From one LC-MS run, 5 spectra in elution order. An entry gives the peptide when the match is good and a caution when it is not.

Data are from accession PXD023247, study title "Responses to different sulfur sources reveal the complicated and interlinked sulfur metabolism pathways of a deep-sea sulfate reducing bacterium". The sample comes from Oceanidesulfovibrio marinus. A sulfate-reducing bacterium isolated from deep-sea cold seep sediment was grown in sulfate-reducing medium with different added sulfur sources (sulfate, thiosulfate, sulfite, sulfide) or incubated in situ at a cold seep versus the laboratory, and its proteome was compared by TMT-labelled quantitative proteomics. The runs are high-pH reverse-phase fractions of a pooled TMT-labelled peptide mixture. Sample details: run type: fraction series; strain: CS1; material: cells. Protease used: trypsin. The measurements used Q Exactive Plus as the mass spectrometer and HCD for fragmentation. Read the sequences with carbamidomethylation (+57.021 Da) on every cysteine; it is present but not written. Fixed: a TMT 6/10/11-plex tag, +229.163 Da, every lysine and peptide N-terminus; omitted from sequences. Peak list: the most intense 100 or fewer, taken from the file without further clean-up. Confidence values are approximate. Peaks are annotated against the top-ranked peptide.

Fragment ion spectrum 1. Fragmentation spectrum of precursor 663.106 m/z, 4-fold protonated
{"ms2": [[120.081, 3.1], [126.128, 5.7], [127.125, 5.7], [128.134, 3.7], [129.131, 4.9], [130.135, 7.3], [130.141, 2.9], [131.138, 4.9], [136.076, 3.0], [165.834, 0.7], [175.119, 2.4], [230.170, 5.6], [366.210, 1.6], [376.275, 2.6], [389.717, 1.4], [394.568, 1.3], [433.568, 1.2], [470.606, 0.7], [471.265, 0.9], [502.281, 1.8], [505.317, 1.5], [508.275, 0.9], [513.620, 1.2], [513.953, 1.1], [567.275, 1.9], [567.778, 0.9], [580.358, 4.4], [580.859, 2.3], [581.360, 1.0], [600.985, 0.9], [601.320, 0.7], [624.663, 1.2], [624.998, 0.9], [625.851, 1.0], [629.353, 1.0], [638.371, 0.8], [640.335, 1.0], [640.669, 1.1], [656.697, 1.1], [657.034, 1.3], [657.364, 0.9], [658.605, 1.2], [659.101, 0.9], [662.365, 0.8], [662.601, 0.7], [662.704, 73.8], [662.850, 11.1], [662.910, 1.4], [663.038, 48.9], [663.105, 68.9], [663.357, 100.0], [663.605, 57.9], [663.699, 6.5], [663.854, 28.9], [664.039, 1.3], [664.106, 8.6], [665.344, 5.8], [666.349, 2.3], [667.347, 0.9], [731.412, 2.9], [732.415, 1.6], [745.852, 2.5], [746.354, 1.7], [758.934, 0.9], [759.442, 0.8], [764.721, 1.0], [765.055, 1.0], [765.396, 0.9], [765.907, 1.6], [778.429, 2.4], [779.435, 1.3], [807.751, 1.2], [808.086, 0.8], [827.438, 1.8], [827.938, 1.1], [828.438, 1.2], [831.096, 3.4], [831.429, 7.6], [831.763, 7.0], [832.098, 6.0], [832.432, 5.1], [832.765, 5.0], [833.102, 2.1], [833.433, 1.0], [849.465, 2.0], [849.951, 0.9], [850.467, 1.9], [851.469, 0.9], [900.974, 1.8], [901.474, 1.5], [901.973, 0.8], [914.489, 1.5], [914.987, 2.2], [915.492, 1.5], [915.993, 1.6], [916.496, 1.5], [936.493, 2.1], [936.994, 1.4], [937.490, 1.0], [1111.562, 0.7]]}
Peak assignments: no ion series assigned
Suggested sequence: none found

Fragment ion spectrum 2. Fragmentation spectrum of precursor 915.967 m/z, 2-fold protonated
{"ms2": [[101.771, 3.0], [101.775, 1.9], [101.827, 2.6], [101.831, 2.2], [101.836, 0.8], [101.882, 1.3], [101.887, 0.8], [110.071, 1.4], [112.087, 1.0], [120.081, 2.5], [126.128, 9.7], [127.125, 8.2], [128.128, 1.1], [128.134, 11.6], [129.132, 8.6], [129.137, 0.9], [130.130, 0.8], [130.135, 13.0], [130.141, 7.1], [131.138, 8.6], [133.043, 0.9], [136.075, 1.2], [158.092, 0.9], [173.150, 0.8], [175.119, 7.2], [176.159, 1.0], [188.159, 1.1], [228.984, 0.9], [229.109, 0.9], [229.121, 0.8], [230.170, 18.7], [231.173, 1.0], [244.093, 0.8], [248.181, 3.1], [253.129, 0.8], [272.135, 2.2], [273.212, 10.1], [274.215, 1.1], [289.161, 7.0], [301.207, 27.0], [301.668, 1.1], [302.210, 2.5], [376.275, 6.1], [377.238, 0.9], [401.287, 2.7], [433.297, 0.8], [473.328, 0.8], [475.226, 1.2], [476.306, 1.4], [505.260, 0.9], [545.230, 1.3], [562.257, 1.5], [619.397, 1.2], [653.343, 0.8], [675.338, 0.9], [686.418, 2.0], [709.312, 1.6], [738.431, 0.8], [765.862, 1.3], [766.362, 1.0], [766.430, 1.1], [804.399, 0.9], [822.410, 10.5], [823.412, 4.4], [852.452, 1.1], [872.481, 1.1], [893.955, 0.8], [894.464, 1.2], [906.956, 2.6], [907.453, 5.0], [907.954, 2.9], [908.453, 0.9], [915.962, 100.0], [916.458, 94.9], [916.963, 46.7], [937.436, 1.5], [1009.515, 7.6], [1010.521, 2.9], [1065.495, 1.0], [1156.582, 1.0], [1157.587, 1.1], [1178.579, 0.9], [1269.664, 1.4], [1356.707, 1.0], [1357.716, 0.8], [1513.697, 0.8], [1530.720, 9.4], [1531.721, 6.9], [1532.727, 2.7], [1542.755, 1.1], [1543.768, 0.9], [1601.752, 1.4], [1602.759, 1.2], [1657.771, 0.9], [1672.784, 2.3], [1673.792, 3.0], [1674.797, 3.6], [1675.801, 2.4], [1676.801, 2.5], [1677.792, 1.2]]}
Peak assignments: 915.96 -> precursor++; 916.46 -> precursor++ M+1; 916.96 -> precursor++ M+2; 301.21 -> b1; 230.17 -> intact tag; 130.14 -> tag reporter; 128.13 -> tag reporter; 822.41 -> y7; 273.21 -> a1; 126.13 -> tag reporter; 1530.72 -> y14; 129.13 -> tag reporter; 131.14 -> tag reporter; 127.13 -> tag reporter; 1009.52 -> b8; 175.12 -> y1; 130.14 -> tag reporter; 289.16 -> y2; 1531.72 -> y14 M+1; 907.45 -> precursor-NH3++; 823.41 -> y7 M+1; 907.95 -> precursor-NH3++ M+1; 1010.52 -> b8 M+1; 1532.73 -> y14 M+2; 906.96 -> precursor-H2O++; 120.08 -> Imm-F; 302.21 -> b1 M+1; 272.14 -> y2-NH3; 562.26 -> y5; 937.44 -> y8; 1269.66 -> b10; 765.86 -> y14++; 545.23 -> y5-NH3; 475.23 -> y4; 1542.76 -> b13; 128.13 -> tag reporter; 766.43 -> b6; 1157.59 -> b9 M+1; 274.22 -> a1 M+1; 766.36 -> y14++ M+1; 1156.58 -> b9; 1356.71 -> b11; 1065.50 -> y9; 231.17 -> intact tag M+1; 112.09 -> Imm-R-NH3; 129.14 -> tag reporter; 158.09 -> y1-NH3; 1178.58 -> y10; 804.40 -> y7-H2O; 675.34 -> y6; 1543.77 -> b13 M+1; 908.45 -> precursor-NH3++ M+2; 653.34 -> b5; 1357.72 -> b11 M+1; 130.13 -> tag reporter; 244.09 -> int. QD; 738.43 -> a6; 1513.70 -> y14-NH3
Suggested sequence: APDGT(-h2o)LQDFLSGENR [45%]; or APD(-h2o)GTLQDFLSGENR [40%]

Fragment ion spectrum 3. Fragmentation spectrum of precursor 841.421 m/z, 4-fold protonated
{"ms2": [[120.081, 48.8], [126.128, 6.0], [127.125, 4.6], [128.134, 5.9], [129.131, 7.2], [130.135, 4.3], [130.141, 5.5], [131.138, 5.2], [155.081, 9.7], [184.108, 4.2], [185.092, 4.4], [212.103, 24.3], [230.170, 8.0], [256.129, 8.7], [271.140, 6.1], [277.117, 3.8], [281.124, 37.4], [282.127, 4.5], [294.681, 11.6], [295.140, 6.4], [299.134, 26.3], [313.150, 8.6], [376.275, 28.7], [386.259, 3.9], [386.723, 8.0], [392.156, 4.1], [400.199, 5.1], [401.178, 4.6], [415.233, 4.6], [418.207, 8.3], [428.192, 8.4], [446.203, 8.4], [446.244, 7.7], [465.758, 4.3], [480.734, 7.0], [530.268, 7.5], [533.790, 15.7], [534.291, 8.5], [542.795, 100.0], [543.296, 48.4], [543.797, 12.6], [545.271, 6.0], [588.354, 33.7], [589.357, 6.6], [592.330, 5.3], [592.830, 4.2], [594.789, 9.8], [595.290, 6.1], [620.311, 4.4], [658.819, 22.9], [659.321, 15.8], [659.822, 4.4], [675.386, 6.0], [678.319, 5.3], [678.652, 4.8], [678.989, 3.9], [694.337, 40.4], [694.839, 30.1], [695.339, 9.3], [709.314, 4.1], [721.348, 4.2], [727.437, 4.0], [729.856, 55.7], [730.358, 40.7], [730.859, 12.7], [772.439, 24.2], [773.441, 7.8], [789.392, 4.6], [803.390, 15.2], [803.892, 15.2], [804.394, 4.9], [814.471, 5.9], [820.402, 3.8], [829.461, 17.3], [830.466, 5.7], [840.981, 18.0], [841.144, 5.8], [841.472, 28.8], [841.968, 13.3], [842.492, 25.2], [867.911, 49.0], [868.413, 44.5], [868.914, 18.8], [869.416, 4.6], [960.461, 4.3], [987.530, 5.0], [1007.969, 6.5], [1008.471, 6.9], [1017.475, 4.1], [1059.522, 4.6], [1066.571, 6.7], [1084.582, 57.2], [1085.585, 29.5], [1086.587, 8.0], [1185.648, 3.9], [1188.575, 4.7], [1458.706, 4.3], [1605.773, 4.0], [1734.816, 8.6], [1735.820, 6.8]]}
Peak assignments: 542.80 -> y9++; 1084.58 -> y9; 729.86 -> b11++; 867.91 -> b13++; 120.08 -> Imm-F; 543.30 -> y9++ M+1; 868.41 -> b13++ M+1; 730.36 -> b11++ M+1; 694.34 -> b10++; 281.12 -> int. PNS-H2O; 588.35 -> y3; 694.84 -> b10++ M+1; 1085.59 -> y9 M+1; 376.28 -> y1; 299.13 -> int. PNS; 212.10 -> int. PN; 772.44 -> y5; 658.82 -> b9++; 868.91 -> b13++ M+2; 829.46 -> y6; 659.32 -> b9++ M+1; 533.79 -> y9-H2O++; 803.39 -> b12++; 803.89 -> b12++ M+1; 730.86 -> b11++ M+2; 543.80 -> y9++ M+2; 294.68 -> y3++; 594.79 -> b8++; 155.08 -> int. PG; 695.34 -> b10++ M+2; 256.13 -> int. PGT; 1734.82 -> b13; 313.15 -> int. PGTG; 534.29 -> y9-H2O++ M+1; 446.20 -> int. PNSF; 418.21 -> int. QAAF; 386.72 -> y5++; 1086.59 -> y9 M+2; 230.17 -> intact tag; 773.44 -> y5 M+1; 446.24 -> b2; 530.27 -> b7++; 129.13 -> tag reporter; 480.73 -> b6++; 1008.47 -> b16-H2O++ M+1; 1735.82 -> b13 M+1; 1066.57 -> y9-H2O; 589.36 -> y3 M+1; 1007.97 -> b16-H2O++; 595.29 -> b8++ M+1; 271.14 -> int. QAA; 126.13 -> tag reporter; 675.39 -> y4; 545.27 -> int. PNSFV; 128.13 -> tag reporter; 830.47 -> y6 M+1; 130.14 -> tag reporter; 592.33 -> y10++; 131.14 -> tag reporter; 987.53 -> y8; 804.39 -> b12++ M+2; 1188.58 -> b8; 1059.52 -> b7; 869.42 -> b13++ M+3; 127.13 -> tag reporter; 415.23 -> y6++; 282.13 -> int. PNS-H2O M+1; 185.09 -> int. PS; 659.82 -> b9++ M+2; 130.14 -> tag reporter; 1458.71 -> b11; 960.46 -> b6; 465.76 -> y7++; 184.11 -> int. PN-CO; 592.83 -> y10++ M+1; 721.35 -> b11-NH3++; 1605.77 -> b12; 277.12 -> int. FE
Suggested sequence: TDFHTEVEQAAFEPNSFVPGTGPSPDK [99%]

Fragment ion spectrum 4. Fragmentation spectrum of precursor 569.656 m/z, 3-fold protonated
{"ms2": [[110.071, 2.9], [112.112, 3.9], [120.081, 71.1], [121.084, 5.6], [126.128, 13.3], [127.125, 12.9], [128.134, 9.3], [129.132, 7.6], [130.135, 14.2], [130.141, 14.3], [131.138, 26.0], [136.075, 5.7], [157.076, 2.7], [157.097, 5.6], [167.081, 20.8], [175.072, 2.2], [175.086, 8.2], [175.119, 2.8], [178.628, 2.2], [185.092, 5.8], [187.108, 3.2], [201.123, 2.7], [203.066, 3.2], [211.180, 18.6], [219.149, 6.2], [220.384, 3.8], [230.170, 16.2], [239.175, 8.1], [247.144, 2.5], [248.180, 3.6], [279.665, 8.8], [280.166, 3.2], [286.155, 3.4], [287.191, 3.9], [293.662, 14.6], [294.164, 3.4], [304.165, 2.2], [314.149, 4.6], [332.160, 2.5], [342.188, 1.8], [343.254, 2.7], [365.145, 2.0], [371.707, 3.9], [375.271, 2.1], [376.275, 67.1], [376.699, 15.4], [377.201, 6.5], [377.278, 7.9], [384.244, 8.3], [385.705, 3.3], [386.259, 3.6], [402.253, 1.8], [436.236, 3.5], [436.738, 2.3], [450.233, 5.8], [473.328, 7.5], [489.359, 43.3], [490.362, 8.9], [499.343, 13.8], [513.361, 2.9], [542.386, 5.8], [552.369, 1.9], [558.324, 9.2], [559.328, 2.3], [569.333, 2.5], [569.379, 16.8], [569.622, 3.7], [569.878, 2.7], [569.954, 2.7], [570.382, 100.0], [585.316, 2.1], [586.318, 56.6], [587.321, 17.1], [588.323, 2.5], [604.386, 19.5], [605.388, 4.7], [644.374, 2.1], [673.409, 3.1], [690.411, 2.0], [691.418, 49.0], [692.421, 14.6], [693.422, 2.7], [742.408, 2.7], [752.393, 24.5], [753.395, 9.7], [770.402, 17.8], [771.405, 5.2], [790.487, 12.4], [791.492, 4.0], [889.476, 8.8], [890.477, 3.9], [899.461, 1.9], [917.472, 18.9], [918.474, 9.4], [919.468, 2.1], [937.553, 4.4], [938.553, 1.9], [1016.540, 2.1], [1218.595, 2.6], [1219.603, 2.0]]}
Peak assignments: 120.08 -> Imm-F; 376.28 -> y1; 586.32 -> b3; 691.42 -> y4; 489.36 -> y2; 131.14 -> tag reporter; 752.39 -> b5-H2O; 167.08 -> int. PS-H2O; 604.39 -> y3; 917.47 -> b6; 770.40 -> b5; 587.32 -> b3 M+1; 230.17 -> intact tag; 692.42 -> y4 M+1; 130.14 -> tag reporter; 130.14 -> tag reporter; 126.13 -> tag reporter; 127.13 -> tag reporter; 790.49 -> y5; 753.40 -> b5-H2O M+1; 918.47 -> b6 M+1; 128.13 -> tag reporter; 558.32 -> a3; 490.36 -> y2 M+1; 889.48 -> a6; 384.24 -> b2; 377.28 -> y1 M+1; 129.13 -> tag reporter; 219.15 -> int. FV-CO; 185.09 -> int. PS; 157.10 -> int. PS-CO; 121.08 -> Imm-F M+1; 771.41 -> b5 M+1; 605.39 -> y3 M+1; 314.15 -> int. PSF-H2O; 937.55 -> y6; 791.49 -> y5 M+1; 890.48 -> a6 M+1; 287.19 -> b1; 203.07 -> int. SD; 187.11 -> int. VS; 673.41 -> y4-H2O; 693.42 -> y4 M+2; 742.41 -> a5; 1218.60 -> b9; 247.14 -> int. FV; 588.32 -> b3 M+2; 332.16 -> int. PSF; 559.33 -> a3 M+1; 175.07 -> int. SD-CO; 1016.54 -> b7; 1219.60 -> b9 M+1; 899.46 -> b6-H2O; 938.55 -> y6 M+1
Suggested sequence: GPW(ox)PSFVSDIK [75%]

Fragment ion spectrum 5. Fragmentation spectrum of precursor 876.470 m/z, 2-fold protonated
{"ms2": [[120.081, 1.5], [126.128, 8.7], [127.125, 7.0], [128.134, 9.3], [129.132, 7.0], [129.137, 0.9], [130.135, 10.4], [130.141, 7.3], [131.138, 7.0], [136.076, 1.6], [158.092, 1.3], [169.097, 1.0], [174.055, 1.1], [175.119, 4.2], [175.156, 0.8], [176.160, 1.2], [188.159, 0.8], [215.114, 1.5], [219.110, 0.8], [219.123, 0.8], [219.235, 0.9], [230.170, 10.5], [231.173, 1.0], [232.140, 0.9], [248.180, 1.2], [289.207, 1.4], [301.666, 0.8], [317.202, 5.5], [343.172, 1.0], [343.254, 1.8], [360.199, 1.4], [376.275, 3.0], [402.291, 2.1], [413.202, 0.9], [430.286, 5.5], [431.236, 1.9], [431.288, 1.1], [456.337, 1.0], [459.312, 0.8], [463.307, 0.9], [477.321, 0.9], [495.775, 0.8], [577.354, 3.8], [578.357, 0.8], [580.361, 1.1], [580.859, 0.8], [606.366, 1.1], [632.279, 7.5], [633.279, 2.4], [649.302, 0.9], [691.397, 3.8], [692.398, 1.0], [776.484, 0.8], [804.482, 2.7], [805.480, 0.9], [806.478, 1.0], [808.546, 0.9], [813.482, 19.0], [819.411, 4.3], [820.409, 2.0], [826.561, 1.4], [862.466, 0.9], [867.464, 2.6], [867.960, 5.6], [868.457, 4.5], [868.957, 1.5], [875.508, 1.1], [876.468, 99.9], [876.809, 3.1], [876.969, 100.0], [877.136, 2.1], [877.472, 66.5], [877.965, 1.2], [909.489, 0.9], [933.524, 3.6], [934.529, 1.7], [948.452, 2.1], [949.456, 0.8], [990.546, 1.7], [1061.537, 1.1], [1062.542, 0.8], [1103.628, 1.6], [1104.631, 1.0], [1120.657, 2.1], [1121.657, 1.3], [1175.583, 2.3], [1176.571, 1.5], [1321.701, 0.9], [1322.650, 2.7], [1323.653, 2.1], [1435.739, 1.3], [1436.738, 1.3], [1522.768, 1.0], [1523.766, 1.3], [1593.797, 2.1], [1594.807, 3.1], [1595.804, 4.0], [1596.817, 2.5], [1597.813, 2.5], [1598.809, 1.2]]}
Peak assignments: 876.97 -> precursor++ M+1; 876.47 -> precursor++; 877.47 -> precursor++ M+2; 230.17 -> intact tag; 130.14 -> tag reporter; 128.13 -> tag reporter; 126.13 -> tag reporter; 632.28 -> y6-NH3; 130.14 -> tag reporter; 131.14 -> tag reporter; 127.13 -> tag reporter; 129.13 -> tag reporter; 867.96 -> precursor-NH3++; 317.20 -> b1; 430.29 -> b2; 868.46 -> precursor-NH3++ M+1; 819.41 -> y8; 175.12 -> y1; 577.35 -> b3; 691.40 -> b4; 933.52 -> b6; 804.48 -> b5; 1322.65 -> y12; 867.46 -> precursor-H2O++; 633.28 -> y6-NH3 M+1; 1175.58 -> y11; 948.45 -> y9; 402.29 -> a2; 1323.65 -> y12 M+1; 820.41 -> y8 M+1; 431.24 -> y5; 934.53 -> b6 M+1; 990.55 -> b7; 1103.63 -> b8; 120.08 -> Imm-F; 868.96 -> precursor-NH3++ M+2; 215.11 -> y2-NH3; 289.21 -> a1; 360.20 -> y4; 158.09 -> y1-NH3; 1436.74 -> y13 M+1; 1435.74 -> y13; 1061.54 -> y10; 431.29 -> b2 M+1; 692.40 -> b4 M+1; 1104.63 -> b8 M+1; 231.17 -> intact tag M+1; 343.17 -> y4-NH3; 649.30 -> y6; 232.14 -> y2; 1321.70 -> b9; 805.48 -> b5 M+1; 129.14 -> tag reporter; 578.36 -> b3 M+1; 949.46 -> y9 M+1; 776.48 -> a5; 1062.54 -> y10 M+1
Suggested sequence: SLFNLEGLW(diox)AGAGR [90%]